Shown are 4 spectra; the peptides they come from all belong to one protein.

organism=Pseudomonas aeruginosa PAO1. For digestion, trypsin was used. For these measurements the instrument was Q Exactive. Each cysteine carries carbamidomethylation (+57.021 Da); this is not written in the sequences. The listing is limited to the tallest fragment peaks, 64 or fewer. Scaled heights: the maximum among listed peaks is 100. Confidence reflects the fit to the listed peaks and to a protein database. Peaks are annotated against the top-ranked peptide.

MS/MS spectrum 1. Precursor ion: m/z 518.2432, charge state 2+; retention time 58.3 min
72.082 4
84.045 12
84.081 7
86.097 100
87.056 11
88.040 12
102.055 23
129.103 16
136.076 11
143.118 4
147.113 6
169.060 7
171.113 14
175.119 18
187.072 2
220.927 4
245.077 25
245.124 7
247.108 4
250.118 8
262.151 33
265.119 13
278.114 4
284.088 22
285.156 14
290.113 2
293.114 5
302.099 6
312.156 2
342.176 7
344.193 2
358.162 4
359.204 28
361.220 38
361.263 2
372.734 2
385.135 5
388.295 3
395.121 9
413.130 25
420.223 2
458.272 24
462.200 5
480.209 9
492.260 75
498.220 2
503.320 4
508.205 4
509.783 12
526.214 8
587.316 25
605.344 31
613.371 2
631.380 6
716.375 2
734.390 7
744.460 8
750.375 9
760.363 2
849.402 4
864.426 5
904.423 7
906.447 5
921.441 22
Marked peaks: 175.119 -> y1+ +R; 262.151 -> y2+ +S; 361.220 -> y3+ +V; 492.260 -> y4+ +M; 605.344 -> y5+ +L; 734.390 -> y6+ +E; 187.072 -> b2+ +EG; 302.099 -> b3+ +D; 245.124 -> y2-NH3+; 344.193 -> y3-NH3+; 716.375 -> y6-H2O+; 169.060 -> b2-H2O+; 284.088 -> b3-H2O+; 413.130 -> b4-H2O+; 526.214 -> b5-H2O+; 102.055 -> a1+; 245.077 -> int(DE); 358.162 -> int(DEL); 72.082 -> V immonium; 84.045 -> E-H2O immonium; 86.097 -> L/I immonium; 88.040 -> D immonium
First choice: EGDELMVSR 99%
Likely co-fragmented peptide: IGNYEVPSR [z=2] - 171.113 -> b2+; 285.156 -> b3+; 359.204 -> y3+; 458.272 -> y4+; 587.316 -> y5+; 750.375 -> y6+; 864.426 -> y7+; 921.441 -> y8+

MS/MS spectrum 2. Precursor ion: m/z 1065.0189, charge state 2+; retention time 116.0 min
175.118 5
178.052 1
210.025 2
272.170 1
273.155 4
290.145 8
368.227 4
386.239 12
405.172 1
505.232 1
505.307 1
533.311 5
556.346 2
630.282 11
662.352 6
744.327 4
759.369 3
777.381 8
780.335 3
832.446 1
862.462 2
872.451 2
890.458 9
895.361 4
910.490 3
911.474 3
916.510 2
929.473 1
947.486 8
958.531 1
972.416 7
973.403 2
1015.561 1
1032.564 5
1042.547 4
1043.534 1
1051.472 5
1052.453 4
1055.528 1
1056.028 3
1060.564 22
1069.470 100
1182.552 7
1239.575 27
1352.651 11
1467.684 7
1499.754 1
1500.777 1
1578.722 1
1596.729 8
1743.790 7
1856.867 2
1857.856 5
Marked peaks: 175.118 -> y1+ +R; 290.145 -> y2+ +D; 405.172 -> y3+ +D; 630.282 -> y5+ +PQ; 744.327 -> y6+ +N; 972.416 -> y8+ +PM; 1069.470 -> y9+ +P; 1182.552 -> y10+ +L; 1239.575 -> y11+ +G; 1352.651 -> y12+ +I; 1467.684 -> y13+ +D; 1596.729 -> y14+ +E; 1743.790 -> y15+ +F; 1856.867 -> y16+ +L; 273.155 -> b3+ +SGK; 386.239 -> b4+ +L; 533.311 -> b5+ +F; 662.352 -> b6+ +E; 777.381 -> b7+ +D; 890.458 -> b8+ +I; 947.486 -> b9+ +G; 1060.564 -> b10+ +L; 1499.754 -> b14+; 1052.453 -> y9-NH3+; 1578.722 -> y14-H2O+; 368.227 -> b4-H2O+; 759.369 -> b7-H2O+; 872.451 -> b8-H2O+; 929.473 -> b9-H2O+; 1042.547 -> b10-H2O+; 1043.534 -> b10-NH3+; 862.462 -> a8+; 1032.564 -> a10+; 505.232 -> int(LFED)
First choice: SGKLFEDIGLPPMNPQDDR 99%

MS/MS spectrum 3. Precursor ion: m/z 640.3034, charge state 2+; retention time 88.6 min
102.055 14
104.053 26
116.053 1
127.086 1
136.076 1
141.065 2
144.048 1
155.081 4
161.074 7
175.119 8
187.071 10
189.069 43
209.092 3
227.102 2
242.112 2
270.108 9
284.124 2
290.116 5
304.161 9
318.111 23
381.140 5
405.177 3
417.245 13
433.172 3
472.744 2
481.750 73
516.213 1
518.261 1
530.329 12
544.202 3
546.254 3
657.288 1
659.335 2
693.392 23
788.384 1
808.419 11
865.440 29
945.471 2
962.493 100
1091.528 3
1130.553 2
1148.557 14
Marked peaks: 175.119 -> y1+ +R; 304.161 -> y2+ +E; 417.245 -> y3+ +I; 530.329 -> y4+ +L; 693.392 -> y5+ +Y; 808.419 -> y6+ +D; 865.440 -> y7+ +G; 962.493 -> y8+ +P; 481.750 -> y8++; 1091.528 -> y9+ +E; 1148.557 -> y10+ +G; 189.069 -> b2+ +MG; 318.111 -> b3+ +E; 945.471 -> y8-NH3+; 472.744 -> y8-H2O++; 1130.553 -> y10-H2O+; 161.074 -> a2+; 290.116 -> a3+; 127.086 -> int(PG-CO); 155.081 -> int(PG); 187.071 -> int(GE); 209.092 -> int(EP-H2O); 227.102 -> int(EP); 270.108 -> int(PGD); 284.124 -> int(GEP); 433.172 -> int(PGDY); 546.254 -> int(PGDYL); 659.335 -> int(PGDYLI); 102.055 -> E immonium; 104.053 -> M immonium; 136.076 -> Y immonium
First choice: MGEPGDYLIER 99%

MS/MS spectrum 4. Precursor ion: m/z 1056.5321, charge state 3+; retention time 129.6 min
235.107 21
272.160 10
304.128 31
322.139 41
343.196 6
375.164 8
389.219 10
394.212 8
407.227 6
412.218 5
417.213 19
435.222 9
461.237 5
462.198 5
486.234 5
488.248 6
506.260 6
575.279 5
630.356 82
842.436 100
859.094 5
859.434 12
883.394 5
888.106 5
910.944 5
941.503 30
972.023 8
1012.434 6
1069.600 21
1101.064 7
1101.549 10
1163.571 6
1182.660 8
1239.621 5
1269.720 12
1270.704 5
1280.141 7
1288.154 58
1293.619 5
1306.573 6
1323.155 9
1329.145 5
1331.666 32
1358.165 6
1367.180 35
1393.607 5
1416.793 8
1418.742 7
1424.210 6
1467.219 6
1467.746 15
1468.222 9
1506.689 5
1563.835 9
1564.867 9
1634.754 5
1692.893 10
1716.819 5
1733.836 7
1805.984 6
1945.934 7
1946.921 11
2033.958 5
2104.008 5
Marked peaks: 630.356 -> y6+; 842.436 -> y8+ +PD; 941.503 -> y9+ +V; 1069.600 -> y10+ +K; 1269.720 -> y12+ +SI; 1416.793 -> y13+ +F; 1563.835 -> y14+ +F; 1692.893 -> y15+ +E; 1805.984 -> y16+ +L; 972.023 -> y17++ +H; 1101.064 -> y19++ +EE; 1239.621 -> y21++ +NY; 1288.154 -> y22++ +P; 1331.666 -> y23++ +S; 1367.180 -> y24++ +A; 1467.219 -> y26++ +SI; 235.107 -> b2+ +AY; 322.139 -> b3+ +S; 435.222 -> b4+ +I; 506.260 -> b5+ +A; 1163.571 -> b20++; 1323.155 -> y23-NH3++; 1358.165 -> y24-H2O++; 304.128 -> b3-H2O+; 417.213 -> b4-H2O+; 488.248 -> b5-H2O+; 575.279 -> b6-H2O+; 407.227 -> a4+; 272.160 -> int(SIA); 375.164 -> int(PNY); 462.198 -> int(SPNY)
First choice: AYSIASPNYEEHLEFFSIKVPDGPLTSR 99%

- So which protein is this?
  Ferredoxin--NADP reductase (fpr, Q9HYK7).

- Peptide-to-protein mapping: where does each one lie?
  AYSIASPNYEEHLEFFSIKVPDGPLTSR (52-79), EGDELMVSR (85-93), SGKLFEDIGLPPMNPQDDR (197-215), MGEPGDYLIER (243-253).

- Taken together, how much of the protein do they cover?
  In residues: 67 of 258, or 26%.